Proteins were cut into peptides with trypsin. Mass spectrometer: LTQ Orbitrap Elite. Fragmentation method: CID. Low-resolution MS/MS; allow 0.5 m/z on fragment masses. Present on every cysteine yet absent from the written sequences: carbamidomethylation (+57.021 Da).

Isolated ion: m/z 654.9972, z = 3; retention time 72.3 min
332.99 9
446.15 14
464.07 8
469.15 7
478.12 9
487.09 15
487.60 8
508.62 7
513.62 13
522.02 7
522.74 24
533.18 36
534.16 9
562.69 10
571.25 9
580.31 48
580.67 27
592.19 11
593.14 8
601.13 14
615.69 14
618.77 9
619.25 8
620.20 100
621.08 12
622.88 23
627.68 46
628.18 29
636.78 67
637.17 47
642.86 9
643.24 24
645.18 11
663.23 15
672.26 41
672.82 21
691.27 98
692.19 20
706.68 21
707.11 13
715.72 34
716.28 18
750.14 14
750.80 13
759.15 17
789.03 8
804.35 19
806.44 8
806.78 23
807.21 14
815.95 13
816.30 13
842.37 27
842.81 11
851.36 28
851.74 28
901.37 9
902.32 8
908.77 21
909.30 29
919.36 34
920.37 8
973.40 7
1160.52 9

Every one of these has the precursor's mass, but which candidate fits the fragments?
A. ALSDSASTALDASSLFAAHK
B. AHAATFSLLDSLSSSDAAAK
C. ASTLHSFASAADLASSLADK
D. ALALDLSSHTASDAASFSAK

C
Match counts for b and y ions: 5 for A, 5 for B, 19 for C and 2 for D.

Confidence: 0.99
Annotated peaks: {"332.99": "y3", "446.15": "y4", "478.12": "b10-18^2+", "513.62": "b11-18^2+", "533.18": "y5", "534.16": "y5 13C", "571.25": "b12-18^2+", "580.31": "b12^2+", "620.20": "y6", "621.08": "y6 13C", "627.68": "b13-18^2+", "636.78": "b13^2+", "663.23": "b14-18^2+", "672.26": "b14^2+", "691.27": "y7", "692.19": "y7 13C", "715.72": "b15^2+", "804.35": "y8", "806.78": "b17-18^2+", "815.95": "b17^2+", "842.37": "b18-18^2+", "851.36": "b18^2+", "901.37": "y9-18", "909.30": "b19^2+", "919.36": "y9", "920.37": "y9 13C", "973.40": "b10"}